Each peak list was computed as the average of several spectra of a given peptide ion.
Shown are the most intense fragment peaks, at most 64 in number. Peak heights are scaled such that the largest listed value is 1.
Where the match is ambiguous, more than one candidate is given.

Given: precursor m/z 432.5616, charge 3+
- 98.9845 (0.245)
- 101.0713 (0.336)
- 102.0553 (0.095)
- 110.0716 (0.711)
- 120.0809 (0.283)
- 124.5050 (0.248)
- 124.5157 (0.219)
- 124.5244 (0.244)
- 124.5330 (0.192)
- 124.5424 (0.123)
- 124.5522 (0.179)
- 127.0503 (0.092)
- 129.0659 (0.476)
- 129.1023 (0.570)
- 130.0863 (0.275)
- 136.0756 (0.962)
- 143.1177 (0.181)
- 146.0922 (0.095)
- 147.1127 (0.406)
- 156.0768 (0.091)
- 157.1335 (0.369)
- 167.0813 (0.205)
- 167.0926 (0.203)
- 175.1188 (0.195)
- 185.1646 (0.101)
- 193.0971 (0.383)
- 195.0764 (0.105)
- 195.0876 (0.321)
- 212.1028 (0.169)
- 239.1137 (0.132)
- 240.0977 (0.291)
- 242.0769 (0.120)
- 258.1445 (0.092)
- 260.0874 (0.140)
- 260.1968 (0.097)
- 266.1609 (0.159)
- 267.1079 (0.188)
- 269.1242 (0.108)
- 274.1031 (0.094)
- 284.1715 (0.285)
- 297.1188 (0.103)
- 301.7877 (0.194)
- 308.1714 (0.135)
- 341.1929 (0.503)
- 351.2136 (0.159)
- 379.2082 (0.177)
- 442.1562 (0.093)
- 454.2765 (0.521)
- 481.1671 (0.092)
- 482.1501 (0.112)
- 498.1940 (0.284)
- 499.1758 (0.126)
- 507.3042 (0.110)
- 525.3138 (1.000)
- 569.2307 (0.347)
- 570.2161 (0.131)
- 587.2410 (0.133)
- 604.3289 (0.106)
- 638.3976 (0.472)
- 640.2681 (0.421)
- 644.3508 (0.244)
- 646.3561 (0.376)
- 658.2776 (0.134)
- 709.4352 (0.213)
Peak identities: 101.0713 is a1, 110.0716 is immonium H, 129.1023 is y1-H2O, 130.0863 is y1-NH3, 147.1127 is y1, 167.0926 is internal GH-CO, 195.0876 is internal GH, 239.1137 is b2-H2O, 240.0977 is b2-NH3, 242.0769 is internal GSD-H2O, 260.0874 is internal GSD, 266.1609 is y2-H2O, 274.1031 is internal SDA, 284.1715 is y2, 297.1188 is b3-NH3, 308.1714 is internal LGH, 341.1929 is y3, 379.2082 is internal ALGH, 454.2765 is y4, 498.1940 is b5-H2O, 499.1758 is b5-NH3, 525.3138 is y5, 569.2307 is b6-H2O, 570.2161 is b6-NH3, 587.2410 is b6, 638.3976 is y6, 640.2681 is b7-H2O, 658.2776 is b7, 709.4352 is y7
Candidate peptides:
- QQGSDAALALGHK (confidence 99%)
Molecular formula: C54H90N18O19 | Protein: tRNA 2-selenouridine synthase (selU, P33667) | Residues: 57-69

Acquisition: The sample derives from Escherichia coli. Fragmentation used: HCD.